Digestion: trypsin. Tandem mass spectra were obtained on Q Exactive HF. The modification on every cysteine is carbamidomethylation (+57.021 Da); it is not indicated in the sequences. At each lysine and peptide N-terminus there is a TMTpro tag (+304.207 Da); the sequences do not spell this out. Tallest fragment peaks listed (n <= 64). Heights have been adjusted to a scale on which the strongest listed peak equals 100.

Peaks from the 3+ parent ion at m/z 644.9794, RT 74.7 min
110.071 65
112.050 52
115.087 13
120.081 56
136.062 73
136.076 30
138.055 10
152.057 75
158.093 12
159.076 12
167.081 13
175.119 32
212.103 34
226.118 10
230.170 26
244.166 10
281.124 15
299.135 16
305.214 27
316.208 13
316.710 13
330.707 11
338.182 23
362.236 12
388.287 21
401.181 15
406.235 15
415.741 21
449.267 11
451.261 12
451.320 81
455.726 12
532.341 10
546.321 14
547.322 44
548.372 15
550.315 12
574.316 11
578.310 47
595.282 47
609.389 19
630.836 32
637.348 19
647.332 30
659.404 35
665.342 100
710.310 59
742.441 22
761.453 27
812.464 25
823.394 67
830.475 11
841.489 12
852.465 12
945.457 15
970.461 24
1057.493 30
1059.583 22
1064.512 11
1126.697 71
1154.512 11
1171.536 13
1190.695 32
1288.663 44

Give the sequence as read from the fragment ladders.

The uncharged mass of the precursor at m/z 644.9794 (3+) is 1931.916 Da.

y ions, from the C-terminus, starting at water plus a proton (19.018):
y1 175.119: +156.101 = R
y2 338.182: +163.063 = Y
y4 595.282: +257.100 = a gap consistent with A + W, or C(+57.02) + P, or E + Q
y5 710.310: +115.028 = D
y6 823.394: +113.084 = L/I
y7 970.461: +147.067 = F
y8 1057.493: +87.032 = S
y9 1171.536: +114.043 = N
MH+ exceeds the last y ion by 761.39, corresponding to a gap (residues unknown)

b ladder, starting at 1.007 for a proton, read from the N-terminus:
b1 362.236: +361.229 = G with the terminal +304.21
b2 449.267: +87.031 = S
b3 578.310: +129.043 = E
b4 665.342: +87.032 = S

From b 665.342, y 1171.536 and the neutral mass: 97.05 = P

These steps get as far as GSESPNSFLD[gap 257.100]YR, leaving the gaps open. L = Leu or Ile.

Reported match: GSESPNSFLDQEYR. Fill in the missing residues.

257.100 Da is QE, whose residues add up to 257.101.
Whole peptide: calculated 1931.919 Da, measured 1931.916.

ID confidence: almost certain
Peak assignments:
immonium F	120.08
immonium Y	136.08
y1-NH3	158.09
y1	175.12
int(SPN-H2O)	281.12
int(SPN)	299.14
cleaved tag	305.21
y2	338.18
b1	362.24
b2	449.27
a3	550.32
b3	578.31
y4	595.28
a4	637.35
b4-H2O	647.33
b4	665.34
y5	710.31
y6	823.39
b7-H2O	945.46
y7	970.46
y8	1057.49
y9-NH3	1154.51
y9	1171.54